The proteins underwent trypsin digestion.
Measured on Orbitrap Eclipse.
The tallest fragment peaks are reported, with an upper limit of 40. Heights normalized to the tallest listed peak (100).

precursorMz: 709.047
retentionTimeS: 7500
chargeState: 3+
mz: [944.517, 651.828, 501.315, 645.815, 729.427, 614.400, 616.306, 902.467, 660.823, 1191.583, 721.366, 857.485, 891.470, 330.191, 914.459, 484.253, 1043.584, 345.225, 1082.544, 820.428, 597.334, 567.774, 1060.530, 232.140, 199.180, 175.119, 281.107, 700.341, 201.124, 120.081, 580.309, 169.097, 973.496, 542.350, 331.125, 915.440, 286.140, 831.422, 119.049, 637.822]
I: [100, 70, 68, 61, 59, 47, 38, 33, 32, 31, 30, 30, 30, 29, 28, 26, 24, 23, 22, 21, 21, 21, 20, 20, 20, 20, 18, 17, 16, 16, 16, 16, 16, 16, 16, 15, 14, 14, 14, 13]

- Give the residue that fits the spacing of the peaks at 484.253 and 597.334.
  The residue mass of leucine or isoleucine (L/I) is 113.084, which matches the gap of 113.081.

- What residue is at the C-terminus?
  Arginine (R).

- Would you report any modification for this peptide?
  Modifications to report: none.

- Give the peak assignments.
  y9 944.517; y5 501.315; y7 729.427; y6 614.400; y8 857.485; b9 914.459; b5 484.253; y10 1043.584; y3 345.225; b11 1082.544; b6 597.334; y2 232.140; y1 175.119; b6-NH3 580.309; PA internal 169.097; SQD internal 331.125; DLG internal 286.140

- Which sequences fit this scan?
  {"LANNAITTDPAVSQDLGVIGR": "99%"}

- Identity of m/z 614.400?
  The ion at m/z 614.400 is y6, corresponding to the last 6 residues (LGVIGR), charge 1+.

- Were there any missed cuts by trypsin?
  It has none.